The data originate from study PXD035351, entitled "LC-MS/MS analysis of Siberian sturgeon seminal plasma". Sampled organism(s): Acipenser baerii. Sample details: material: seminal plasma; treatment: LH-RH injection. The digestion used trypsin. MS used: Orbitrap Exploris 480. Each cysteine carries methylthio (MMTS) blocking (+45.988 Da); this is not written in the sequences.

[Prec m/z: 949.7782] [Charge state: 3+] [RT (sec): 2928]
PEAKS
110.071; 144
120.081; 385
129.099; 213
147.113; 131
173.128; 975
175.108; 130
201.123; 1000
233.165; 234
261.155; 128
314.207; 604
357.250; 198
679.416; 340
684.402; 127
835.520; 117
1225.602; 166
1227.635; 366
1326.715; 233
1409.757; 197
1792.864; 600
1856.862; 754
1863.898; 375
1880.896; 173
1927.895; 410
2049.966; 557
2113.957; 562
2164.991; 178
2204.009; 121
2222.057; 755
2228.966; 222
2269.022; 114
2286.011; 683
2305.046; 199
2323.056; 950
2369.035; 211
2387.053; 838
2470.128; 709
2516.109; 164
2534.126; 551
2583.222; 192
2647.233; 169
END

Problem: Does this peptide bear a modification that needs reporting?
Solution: Yes - oxidation on M14.

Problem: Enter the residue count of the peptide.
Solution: 25 residues long.

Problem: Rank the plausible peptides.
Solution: {"SLLFTGDGEAPCHM(ox)VDNYRPPQPLK": "very strong, 98%"}

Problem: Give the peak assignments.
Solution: 110.071: H immonium, 120.081: F immonium, 147.113: y1, 173.128: a2, 201.123: b2, 314.207: b3, 357.250: y3, 679.416: y6, 835.520: y7, 1326.715: y11, 1409.757: y12-64, 1792.864: y15-64, 1856.862: y15, 1863.898: y16-64, 1927.895: y16, 2049.966: y18-64, 2113.957: y18, 2164.991: y19-64, 2286.011: y20, 2323.056: y21-64, 2369.035: y21-18, 2387.053: y21, 2470.128: y22-64, 2516.109: y22-18, 2534.126: y22, 2583.222: y23-64, 2647.233: y23

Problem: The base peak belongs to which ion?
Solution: The annotation at m/z 201.123 is b2, which stands for the first 2 residues (SL), charge 1+.

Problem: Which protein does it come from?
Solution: Carbonic anhydrase (cahz, A0AAD8LT15, Acipenser oxyrinchus), residues 228 to 252.